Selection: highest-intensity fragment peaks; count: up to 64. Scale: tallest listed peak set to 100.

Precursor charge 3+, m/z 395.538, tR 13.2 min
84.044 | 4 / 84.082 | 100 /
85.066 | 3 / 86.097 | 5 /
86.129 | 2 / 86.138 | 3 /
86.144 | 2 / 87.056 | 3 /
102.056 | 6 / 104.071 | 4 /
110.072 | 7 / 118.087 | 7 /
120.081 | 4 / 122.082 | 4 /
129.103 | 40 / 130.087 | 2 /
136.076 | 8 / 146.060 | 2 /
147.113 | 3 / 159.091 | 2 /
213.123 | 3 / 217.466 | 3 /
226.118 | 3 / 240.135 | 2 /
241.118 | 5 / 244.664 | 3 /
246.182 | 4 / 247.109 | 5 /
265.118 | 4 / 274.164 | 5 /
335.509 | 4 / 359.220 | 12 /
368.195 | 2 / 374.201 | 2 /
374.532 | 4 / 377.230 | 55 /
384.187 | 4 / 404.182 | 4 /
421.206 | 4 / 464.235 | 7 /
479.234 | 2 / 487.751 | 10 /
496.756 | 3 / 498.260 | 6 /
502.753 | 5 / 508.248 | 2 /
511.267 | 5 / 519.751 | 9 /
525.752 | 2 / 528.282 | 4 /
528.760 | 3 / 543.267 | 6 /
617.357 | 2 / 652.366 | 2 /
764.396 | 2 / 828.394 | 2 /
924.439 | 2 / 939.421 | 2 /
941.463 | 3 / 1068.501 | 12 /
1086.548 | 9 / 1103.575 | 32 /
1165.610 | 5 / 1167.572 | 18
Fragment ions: 118.087 (y1 +V), 246.182 (y2 +K), 244.664 (y4(2+) +NK), 617.357 (y5 +E), 764.396 (y6 +M(ox)), 464.235 (y7(2+) +Y), 528.760 (y8(2+) +E), 421.206 (b3 +KEY), 939.421 (b7), 496.756 (y8-CH4SO(2+)), 519.751 (y8-H2O(2+)), 240.135 (b2-H2O), 241.118 (b2-NH3), 404.182 (b3-NH3), 525.752 (b8-NH3(2+)), 84.044 (imm E-H2O), 84.082 (imm K-NH3), 87.056 (imm N), 102.056 (imm E), 136.076 (imm Y)
Best match: KEYM(ox)ENKKV (prob. 90%)
PTMs: oxidation on M4
Theoretical neutral mass: 1183.5907 Da
Bonds covered: 7 of 8
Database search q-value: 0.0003
From protein: Meiosis regulator and mRNA stability factor 1 (MARF1, Q9Y4F3)
Residues: 49-57
Measured neutral mass: 1183.592 Da
Order not fixed by the main ion series: N6-K7

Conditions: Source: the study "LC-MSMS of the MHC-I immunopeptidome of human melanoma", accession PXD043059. The biological source of the sample is Homo sapiens. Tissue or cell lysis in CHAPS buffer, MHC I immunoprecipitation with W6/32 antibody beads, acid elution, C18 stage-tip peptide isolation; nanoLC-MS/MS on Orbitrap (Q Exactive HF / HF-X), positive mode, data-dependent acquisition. Experimental condition: extract: MHC class I immunoprecipitated peptides. Measurement was carried out with no protease digestion.